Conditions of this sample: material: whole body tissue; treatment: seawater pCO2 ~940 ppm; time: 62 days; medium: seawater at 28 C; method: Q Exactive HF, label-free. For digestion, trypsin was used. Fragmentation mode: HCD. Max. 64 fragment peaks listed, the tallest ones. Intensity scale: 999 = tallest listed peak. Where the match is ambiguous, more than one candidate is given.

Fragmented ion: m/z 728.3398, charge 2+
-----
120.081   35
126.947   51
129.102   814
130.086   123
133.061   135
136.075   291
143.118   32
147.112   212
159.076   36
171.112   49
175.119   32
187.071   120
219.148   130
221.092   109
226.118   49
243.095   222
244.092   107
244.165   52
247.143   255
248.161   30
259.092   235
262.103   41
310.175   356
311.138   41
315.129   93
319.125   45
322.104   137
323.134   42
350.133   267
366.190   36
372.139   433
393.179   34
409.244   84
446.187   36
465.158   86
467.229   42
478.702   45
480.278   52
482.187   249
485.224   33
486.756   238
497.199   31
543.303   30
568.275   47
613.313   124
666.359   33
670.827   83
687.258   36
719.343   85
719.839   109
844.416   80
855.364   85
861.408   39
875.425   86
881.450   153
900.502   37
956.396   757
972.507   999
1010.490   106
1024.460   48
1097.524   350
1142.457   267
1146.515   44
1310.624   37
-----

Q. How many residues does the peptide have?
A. Number of residues: 12.

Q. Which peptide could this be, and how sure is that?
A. DDKSETNWAVYK
Confidence: 0.99

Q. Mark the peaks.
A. 129.102 y1-H2O; 130.086 y1-NH3; 136.075 immonium Y; 147.112 y1; 310.175 y2; 409.244 y3; 446.187 b4; 480.278 y4; 613.313 y10^2; 666.359 y5; 670.827 y11^2; 881.450 y7; 1010.490 y8; 1097.524 y9